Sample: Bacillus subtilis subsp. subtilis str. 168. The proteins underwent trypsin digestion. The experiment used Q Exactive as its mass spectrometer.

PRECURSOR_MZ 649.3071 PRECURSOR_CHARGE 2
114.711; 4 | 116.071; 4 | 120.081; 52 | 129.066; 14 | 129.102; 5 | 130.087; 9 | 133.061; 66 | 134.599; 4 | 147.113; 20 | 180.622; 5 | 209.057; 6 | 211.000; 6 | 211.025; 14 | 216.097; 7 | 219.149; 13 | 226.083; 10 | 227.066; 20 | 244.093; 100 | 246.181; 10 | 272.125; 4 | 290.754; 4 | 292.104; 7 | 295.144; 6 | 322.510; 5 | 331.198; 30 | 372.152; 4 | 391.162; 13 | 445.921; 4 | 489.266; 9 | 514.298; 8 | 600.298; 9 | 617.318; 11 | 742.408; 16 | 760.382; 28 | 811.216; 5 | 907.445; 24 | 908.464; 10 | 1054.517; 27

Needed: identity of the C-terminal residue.
K, lysine.

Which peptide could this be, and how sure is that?
DQFFE[Methyl]QNEVK
Est. probability: 0.90
Other contenders: none

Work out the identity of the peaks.
120.081 is Imm-F, 129.102 is y1-H2O, 130.087 is y1-NH3, 147.113 is y1, 216.097 is a2, 226.083 is b2-H2O, 227.066 is b2-NH3, 244.093 is b2, 246.181 is y2, 272.125 is int(E[Methyl]Q), 295.144 is int(FF), 372.152 is int(QNE), 391.162 is b3, 489.266 is y4, 600.298 is y5-NH3, 617.318 is y5, 760.382 is y6, 907.445 is y7, 1054.517 is y8

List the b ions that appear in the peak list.
b2 and b3.